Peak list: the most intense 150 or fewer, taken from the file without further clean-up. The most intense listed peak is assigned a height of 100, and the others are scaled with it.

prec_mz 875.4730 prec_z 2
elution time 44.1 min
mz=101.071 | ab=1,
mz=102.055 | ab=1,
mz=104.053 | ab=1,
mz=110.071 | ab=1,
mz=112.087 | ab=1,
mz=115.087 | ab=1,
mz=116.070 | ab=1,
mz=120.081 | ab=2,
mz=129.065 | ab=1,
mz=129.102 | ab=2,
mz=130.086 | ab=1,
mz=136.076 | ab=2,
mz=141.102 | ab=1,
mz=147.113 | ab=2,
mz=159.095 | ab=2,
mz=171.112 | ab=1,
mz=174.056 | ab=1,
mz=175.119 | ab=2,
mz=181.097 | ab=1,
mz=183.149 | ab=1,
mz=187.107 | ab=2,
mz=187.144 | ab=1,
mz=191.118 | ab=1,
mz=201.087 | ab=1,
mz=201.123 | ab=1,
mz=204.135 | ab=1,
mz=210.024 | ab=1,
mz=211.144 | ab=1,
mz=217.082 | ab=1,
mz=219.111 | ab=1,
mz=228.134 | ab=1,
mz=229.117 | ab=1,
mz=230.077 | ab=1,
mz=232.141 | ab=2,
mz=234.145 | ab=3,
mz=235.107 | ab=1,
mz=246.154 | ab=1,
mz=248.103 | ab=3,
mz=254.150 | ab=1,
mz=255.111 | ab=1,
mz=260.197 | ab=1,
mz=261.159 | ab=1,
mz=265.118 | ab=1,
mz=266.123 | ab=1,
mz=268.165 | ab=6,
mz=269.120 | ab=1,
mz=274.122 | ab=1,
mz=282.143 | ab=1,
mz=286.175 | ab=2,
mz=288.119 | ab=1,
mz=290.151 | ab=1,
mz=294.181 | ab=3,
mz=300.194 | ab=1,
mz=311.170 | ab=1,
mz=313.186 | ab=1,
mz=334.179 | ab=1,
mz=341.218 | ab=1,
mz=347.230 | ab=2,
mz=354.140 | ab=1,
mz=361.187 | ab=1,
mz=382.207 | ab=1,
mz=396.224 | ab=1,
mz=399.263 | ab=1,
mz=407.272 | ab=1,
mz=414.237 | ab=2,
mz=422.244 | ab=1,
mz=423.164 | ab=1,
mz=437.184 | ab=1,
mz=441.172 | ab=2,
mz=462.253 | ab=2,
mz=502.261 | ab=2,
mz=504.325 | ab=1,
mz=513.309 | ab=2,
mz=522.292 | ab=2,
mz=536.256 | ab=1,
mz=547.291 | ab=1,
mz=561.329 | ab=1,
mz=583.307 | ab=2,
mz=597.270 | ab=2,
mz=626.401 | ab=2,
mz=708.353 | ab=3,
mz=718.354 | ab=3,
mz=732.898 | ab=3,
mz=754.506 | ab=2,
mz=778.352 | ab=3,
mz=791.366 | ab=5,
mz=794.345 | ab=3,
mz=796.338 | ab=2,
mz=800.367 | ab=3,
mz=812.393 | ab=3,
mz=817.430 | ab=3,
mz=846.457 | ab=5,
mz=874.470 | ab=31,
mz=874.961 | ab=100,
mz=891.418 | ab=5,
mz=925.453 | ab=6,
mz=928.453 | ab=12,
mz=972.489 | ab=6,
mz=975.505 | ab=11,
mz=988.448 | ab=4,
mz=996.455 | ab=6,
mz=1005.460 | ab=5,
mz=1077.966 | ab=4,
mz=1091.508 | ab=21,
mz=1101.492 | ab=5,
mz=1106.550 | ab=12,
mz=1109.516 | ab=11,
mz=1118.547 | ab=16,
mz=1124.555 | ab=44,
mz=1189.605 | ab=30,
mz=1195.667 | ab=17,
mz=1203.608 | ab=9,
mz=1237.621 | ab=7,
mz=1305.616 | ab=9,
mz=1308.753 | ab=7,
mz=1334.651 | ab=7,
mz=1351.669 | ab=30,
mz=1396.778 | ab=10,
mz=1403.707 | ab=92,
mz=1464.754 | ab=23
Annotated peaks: {"147.113": "y1 +K", "234.145": "y2 +S", "347.230": "y3 +L", "462.253": "y4 +D", "561.329": "y5 +V", "925.453": "y8 +IND[Cation:Na]", "1124.555": "y10 +AQ", "1237.621": "y11 +I", "1351.669": "y12 +N", "1464.754": "y13 +L", "732.898": "y13^2", "187.107": "b2 +VS", "286.175": "b3 +V", "399.263": "b4 +L", "513.309": "b5 +N", "1189.605": "b11", "1403.707": "b13 +VD", "129.102": "y1-H2O", "130.086": "y1-NH3", "1106.550": "y10-H2O", "1334.651": "y12-NH3", "817.430": "y15-NH3^2", "268.165": "b3-H2O", "201.123": "internal LS", "228.134": "internal LN", "229.117": "internal DL", "313.186": "internal IAQ", "341.218": "internal LNI", "101.071": "immonium Q"}
Peptide call: VSVLNIAQINDVDLSK plus a sodium ion in place of a proton (+21.982 Da), site not determined (prob. 0.90)
Neutral mass: 1748.931 Da

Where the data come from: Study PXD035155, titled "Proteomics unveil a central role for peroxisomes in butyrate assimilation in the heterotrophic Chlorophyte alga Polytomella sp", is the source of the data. This sample is of Polytomella sp. SAG 198.80 origin. Proteins were digested with trypsin. The instrument in this experiment was Q Exactive HF.